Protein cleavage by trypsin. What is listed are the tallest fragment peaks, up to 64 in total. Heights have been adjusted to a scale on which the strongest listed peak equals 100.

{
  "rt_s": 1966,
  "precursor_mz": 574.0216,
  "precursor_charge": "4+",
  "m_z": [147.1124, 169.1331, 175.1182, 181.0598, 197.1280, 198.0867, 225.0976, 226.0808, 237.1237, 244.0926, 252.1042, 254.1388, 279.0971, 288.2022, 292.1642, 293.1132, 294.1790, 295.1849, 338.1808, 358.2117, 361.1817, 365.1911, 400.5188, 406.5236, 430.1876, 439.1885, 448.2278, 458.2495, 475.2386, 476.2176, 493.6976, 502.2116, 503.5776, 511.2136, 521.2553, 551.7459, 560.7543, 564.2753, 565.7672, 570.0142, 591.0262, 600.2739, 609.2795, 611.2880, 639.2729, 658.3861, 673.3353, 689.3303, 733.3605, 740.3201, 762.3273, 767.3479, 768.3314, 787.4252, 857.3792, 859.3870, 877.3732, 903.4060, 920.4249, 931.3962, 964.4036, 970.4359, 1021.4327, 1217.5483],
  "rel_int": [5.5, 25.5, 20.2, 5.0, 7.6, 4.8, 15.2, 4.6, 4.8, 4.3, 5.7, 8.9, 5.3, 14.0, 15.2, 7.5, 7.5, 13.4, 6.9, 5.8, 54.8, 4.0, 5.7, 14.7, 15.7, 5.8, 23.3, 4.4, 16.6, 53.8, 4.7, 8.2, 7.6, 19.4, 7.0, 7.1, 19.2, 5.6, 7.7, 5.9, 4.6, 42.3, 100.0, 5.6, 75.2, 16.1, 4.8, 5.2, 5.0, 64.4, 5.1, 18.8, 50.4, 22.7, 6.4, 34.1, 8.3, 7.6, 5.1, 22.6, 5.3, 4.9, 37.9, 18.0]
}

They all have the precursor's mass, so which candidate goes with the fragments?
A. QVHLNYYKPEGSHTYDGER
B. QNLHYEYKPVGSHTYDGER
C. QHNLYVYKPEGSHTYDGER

Result: B, QNLHYEYKPVGSHTYDGER.

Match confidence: very strong
Matched peaks: 609.2795 (y11^2+); 639.2729 (y5); 740.3201 (y6); 361.1817 (y3); 476.2176 (y4); 768.3314 (b6-NH3); 600.2739 (y11-H2O^2+); 1021.4327 (y9); 169.1331 (internal-PV-CO); 931.3962 (b7-NH3); 175.1182 (y1); 511.2136 (y9^2+); 560.7543 (y10^2+); 767.3479 (b6-H2O); 1217.5483 (y11); 475.2386 (b4-H2O); 430.1876 (y7-H2O^2+); 292.1642 (internal-YK); 225.0976 (b2-H2O); 406.5236 (y11^3+); 877.3732 (y7); 502.2116 (y9-H2O^2+); 197.1280 (internal-PV); 503.5776 (y13^3+); 293.1132 (internal-YE); 551.7459 (y10-H2O^2+); 338.1808 (b3-H2O); 439.1885 (y7^2+); 279.0971 (internal-YD); 964.4036 (y8); 673.3353 (y12^2+); 226.0808 (b2-NH3); 365.1911 (internal-NLH)